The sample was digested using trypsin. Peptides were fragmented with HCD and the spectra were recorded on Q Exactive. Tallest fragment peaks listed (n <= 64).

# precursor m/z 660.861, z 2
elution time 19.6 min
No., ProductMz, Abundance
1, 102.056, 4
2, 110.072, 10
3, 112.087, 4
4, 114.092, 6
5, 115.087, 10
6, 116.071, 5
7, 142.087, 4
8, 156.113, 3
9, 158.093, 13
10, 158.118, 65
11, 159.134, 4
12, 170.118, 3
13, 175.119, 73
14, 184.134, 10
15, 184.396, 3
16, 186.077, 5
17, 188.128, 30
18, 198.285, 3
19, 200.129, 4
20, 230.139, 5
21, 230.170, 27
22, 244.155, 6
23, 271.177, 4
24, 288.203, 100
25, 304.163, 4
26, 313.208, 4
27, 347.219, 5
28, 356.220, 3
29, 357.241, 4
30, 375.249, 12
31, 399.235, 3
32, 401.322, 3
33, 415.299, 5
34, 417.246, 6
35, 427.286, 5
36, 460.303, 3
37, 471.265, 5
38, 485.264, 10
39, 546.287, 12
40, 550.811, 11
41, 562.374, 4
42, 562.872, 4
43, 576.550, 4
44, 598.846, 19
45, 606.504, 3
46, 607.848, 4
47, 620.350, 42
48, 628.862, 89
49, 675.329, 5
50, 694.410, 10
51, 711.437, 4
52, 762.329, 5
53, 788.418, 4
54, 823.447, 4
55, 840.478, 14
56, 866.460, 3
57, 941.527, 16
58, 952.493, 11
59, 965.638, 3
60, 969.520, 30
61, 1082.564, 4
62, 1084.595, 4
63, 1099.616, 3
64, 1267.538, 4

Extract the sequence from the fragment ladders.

The uncharged mass of the precursor at m/z 660.861 (2+) is 1319.707 Da.

Take water plus a proton (19.018) as the start and read the y series from the C-terminus:
y1 175.119: +156.101 = R
y2 288.203: +113.084 = L/I
y3 417.246: +129.043 = E
y4 546.287: +129.041 = E
y5 675.329: +129.042 = E
y6 788.418: +113.089 = L/I
Spacing between the final y ion and MH+: 532.30 = perhaps M(+15.99) + R, after taking off the terminal +229.16 (order unknown)

From these steps alone: (532.30 Da)LEEELR. L is written for L/I.

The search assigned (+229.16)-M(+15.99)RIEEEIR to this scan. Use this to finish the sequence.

532.30: (+229.16)-M(+15.99)R, 532.299 by calculation
Calculated mass 1319.707 Da; observed 1319.707 Da.

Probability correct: 99%
Peak labels: 175.119 y1, 288.203 y2, 417.246 y3, 546.287 y4, 675.329 y5, 788.418 y6, 158.093 y1-NH3, 271.177 y2-NH3, 399.235 y3-H2O, 711.437 b4-CH4SO, 840.478 b5-CH4SO, 969.520 b6-CH4SO, 628.862 parent-CH4SO 2+, 102.056 imm E, 112.087 imm R-NH3, 230.170 tag ion